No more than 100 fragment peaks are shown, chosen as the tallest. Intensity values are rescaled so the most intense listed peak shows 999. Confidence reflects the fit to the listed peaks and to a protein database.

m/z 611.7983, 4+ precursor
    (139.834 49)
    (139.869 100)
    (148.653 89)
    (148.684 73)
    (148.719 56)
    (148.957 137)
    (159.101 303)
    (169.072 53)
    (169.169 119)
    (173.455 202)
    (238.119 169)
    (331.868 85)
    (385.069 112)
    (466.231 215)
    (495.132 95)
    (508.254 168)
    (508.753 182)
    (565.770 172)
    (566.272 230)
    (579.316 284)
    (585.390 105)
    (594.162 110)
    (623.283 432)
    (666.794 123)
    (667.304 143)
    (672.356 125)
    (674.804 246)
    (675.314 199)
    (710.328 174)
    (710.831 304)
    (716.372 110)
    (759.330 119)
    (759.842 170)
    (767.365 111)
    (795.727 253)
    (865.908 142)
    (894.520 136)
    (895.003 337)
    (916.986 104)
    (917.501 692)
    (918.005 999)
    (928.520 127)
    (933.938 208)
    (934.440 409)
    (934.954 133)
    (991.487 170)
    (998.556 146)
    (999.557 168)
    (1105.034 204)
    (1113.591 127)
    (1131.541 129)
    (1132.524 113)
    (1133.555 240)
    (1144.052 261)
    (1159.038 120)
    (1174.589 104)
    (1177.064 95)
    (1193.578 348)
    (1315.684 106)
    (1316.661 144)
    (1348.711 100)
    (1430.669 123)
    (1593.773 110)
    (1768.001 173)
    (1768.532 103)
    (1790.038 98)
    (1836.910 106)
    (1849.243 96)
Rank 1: YGDILHVINASDDEWWQARR (prob. 0.99)
PTMs: none | Chemical formula: C109H158N32O33 | Mass error: -1.1 ppm | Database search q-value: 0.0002 | Protein: Disks large homolog 2 (Dlg2, Q91XM9) | Position in protein: 564-583 | Species: Mus musculus | Precursor neutral mass: 2443.164 Da | Residues the ladder does not order: Y1-G2, D3-I4, V7-I8, N9-A10, E14-R19
Fragment matches: 159.10 [z1]; 508.25 [z7++]; 565.77 [z8++]; 623.28 [z9++]; 666.79 [z10++]; 759.33 [z12++]; 933.94 [z15++]; 238.12 [c2]; 466.23 [c4]; 579.32 [c5]; 716.37 [c6]; 928.52 [c8]; 1113.59 [c10]; 1315.68 [c12]; 1430.67 [c13]; 1144.05 [c19++]; 1131.54 [z8+H]; 508.75 [z7++ M+1]; 566.27 [z8++ M+1]; 934.44 [z15++ M+1]

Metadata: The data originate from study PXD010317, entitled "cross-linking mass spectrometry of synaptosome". The biological source of the sample is Mus musculus. Experimental condition: run type: fraction series; strain: C57BL/6; material: hippocampus; extract: synaptosome fraction; treatment: DSSO cross-linking; fraction: SCX fraction 19. Cleaved with trypsin. The measurements used LTQ Orbitrap Elite as the mass spectrometer and ETD for fragmentation.